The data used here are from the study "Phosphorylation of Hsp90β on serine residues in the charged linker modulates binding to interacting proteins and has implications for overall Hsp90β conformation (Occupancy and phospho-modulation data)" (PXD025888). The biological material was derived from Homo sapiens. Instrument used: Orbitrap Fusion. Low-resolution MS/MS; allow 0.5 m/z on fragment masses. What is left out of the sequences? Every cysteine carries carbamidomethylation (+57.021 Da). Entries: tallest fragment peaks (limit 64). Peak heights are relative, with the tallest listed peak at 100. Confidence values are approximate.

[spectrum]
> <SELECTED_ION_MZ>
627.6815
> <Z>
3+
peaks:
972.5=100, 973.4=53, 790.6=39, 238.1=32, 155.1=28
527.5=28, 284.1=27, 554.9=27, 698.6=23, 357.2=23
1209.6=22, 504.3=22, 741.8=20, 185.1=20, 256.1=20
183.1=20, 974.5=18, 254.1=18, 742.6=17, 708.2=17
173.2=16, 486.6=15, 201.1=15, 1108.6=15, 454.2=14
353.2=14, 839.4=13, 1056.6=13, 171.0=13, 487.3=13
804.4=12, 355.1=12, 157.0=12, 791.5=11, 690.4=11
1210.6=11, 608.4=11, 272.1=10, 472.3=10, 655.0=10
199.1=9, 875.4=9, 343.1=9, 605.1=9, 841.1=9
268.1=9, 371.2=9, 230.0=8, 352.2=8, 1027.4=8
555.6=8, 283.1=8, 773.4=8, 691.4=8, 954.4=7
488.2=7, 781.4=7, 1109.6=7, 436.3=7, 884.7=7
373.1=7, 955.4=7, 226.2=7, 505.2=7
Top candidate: LSTPSSVTK[Label:13C(6)15N(2)]PANSVFTTK[Label:13C(6)15N(2)]
Conf.: high
Modified residues: a heavy SILAC label on K9 and a heavy SILAC label on K18; Error: +0.0 ppm; Matched intensity: 65%; Protein: Zinc finger CCCH-type antiviral protein 1 (ZC3HAV1, Q7Z2W4); Precursor neutral mass: 1880.023 Da
Ion assignments:
mz,ion
972.5,y9
973.4,y9 M+1
790.6,y15(2+)
238.1,y2-H2O
155.1,y1
527.5,y15(3+)
284.1,b3-H2O
554.9,y10(2+)
698.6,y13(2+)
357.2,y3
1209.6,y11
504.3,y4
741.8,y14(2+)
256.1,y2
183.1,b2-H2O
173.2,a2
486.6,y9(2+)
201.1,b2
1108.6,y10
804.4,y7
690.4,y6
1210.6,y11 M+1
655.0,y12(2+)
875.4,y8
841.1,y16(2+)
371.2,a4
773.4,b8
954.4,y9-H2O
781.4,y15-H2O(2+)
1109.6,y10 M+1
884.7,y17(2+)
505.2,y4 M+1